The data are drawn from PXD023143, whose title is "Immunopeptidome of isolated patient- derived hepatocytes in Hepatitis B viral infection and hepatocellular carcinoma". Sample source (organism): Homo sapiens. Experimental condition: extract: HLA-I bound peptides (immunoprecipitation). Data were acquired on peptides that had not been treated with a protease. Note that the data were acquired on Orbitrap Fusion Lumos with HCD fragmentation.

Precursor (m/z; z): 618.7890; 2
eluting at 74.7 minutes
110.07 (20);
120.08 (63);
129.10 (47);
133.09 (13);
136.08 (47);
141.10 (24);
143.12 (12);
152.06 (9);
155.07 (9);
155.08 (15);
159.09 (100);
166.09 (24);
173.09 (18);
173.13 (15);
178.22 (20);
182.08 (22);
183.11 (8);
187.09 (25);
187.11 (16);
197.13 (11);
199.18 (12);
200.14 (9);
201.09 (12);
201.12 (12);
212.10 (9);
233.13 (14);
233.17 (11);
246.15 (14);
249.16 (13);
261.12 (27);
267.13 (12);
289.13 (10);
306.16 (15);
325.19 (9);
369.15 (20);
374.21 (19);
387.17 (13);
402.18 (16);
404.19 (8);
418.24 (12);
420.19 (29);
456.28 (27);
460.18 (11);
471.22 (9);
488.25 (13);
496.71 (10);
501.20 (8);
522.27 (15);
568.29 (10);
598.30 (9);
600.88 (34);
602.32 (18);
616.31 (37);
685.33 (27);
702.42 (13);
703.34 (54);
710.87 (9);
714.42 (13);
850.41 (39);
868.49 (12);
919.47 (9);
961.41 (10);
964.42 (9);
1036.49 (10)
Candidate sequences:
- EAWFSPVHTY 99%
Formula: C60H77N13O16
Explained intensity: 45%
Backbone bonds with an ion: 6 of 9
From protein: Beta-1-syntrophin (SNTB1, Q13884)
Taxon: Homo sapiens
Peak labels:
110.07 (20) [immonium H];
120.08 (63) [immonium F];
129.10 (47) [n/a];
133.09 (13) [n/a];
136.08 (47) [immonium Y];
141.10 (24) [n/a];
143.12 (12) [n/a];
152.06 (9) [n/a];
155.07 (9) [n/a];
155.08 (15) [n/a];
159.09 (100) [immonium W];
166.09 (24) [n/a];
173.09 (18) [a2];
173.13 (15) [n/a];
178.22 (20) [n/a];
182.08 (22) [y1];
183.11 (8) [n/a];
187.09 (25) [n/a];
187.11 (16) [n/a];
197.13 (11) [internal-PV];
199.18 (12) [n/a];
200.14 (9) [n/a];
201.09 (12) [b2];
201.12 (12) [n/a];
212.10 (9) [n/a];
233.13 (14) [n/a];
233.17 (11) [n/a];
246.15 (14) [n/a];
249.16 (13) [n/a];
261.12 (27) [n/a];
267.13 (12) [n/a];
289.13 (10) [n/a];
306.16 (15) [n/a];
325.19 (9) [n/a];
369.15 (20) [b3-H2O];
374.21 (19) [n/a];
387.17 (13) [b3];
402.18 (16) [y3-H2O];
404.19 (8) [n/a];
418.24 (12) [n/a];
420.19 (29) [y3];
456.28 (27) [n/a];
460.18 (11) [n/a];
471.22 (9) [n/a];
488.25 (13) [n/a];
496.71 (10) [n/a];
501.20 (8) [n/a];
522.27 (15) [n/a];
568.29 (10) [n/a];
598.30 (9) [y5-H2O];
600.88 (34) [n/a];
602.32 (18) [n/a];
616.31 (37) [y5];
685.33 (27) [y6-H2O];
702.42 (13) [n/a];
703.34 (54) [y6];
710.87 (9) [n/a];
714.42 (13) [n/a];
850.41 (39) [y7];
868.49 (12) [n/a];
919.47 (9) [n/a];
961.41 (10) [n/a];
964.42 (9) [n/a];
1036.49 (10) [y8]